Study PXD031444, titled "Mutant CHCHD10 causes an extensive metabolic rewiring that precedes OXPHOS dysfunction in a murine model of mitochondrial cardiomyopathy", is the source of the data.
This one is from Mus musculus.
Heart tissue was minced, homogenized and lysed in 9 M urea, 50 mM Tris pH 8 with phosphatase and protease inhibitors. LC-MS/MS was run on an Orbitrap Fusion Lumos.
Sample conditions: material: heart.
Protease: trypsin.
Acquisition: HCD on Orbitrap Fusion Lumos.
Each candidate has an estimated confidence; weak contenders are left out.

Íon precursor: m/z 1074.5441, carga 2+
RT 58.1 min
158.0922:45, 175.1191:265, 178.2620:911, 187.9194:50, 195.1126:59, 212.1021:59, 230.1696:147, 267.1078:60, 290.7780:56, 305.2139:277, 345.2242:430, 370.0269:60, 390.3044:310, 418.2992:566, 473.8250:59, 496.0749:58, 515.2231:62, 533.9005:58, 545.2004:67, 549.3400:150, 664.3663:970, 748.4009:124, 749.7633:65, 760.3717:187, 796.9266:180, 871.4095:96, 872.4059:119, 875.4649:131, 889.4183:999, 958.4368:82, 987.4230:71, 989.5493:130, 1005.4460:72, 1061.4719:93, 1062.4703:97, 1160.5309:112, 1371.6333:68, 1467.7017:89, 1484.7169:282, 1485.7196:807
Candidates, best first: {"[TMTpro]-IMDPNIVGN[Deamidated]EHYDVAR": "99%"}
PTMs: a TMTpro tag on the N-terminus and deamidation on N9
Calculated mass: 2147.0642 Da
Protein: ATP synthase F(1) complex catalytic subunit beta, mitochondrial (Atp5f1b, P56480)
Residues: 407-422
Species: Mus musculus
Peak assignments: 158.0922 = y1-NH3 | 175.1191 = y1 | 212.1021 = int(PN) | 267.1078 = int(EH) | 305.2139 = intact tag | 345.2242 = y3 | 390.3044 = a1 | 418.2992 = b1 | 515.2231 = int(HYDV) | 545.2004 = int(N[Deamidated]EHY) | 549.3400 = b2 | 664.3663 = b3 | 760.3717 = y6 | 871.4095 = y7-H2O | 875.4649 = b5 | 889.4183 = y7 | 987.4230 = y8-NH3 | 1061.4719 = y9 | 1062.4703 = y9 M+1 | 1160.5309 = y10 | 1467.7017 = y13-NH3 | 1484.7169 = y13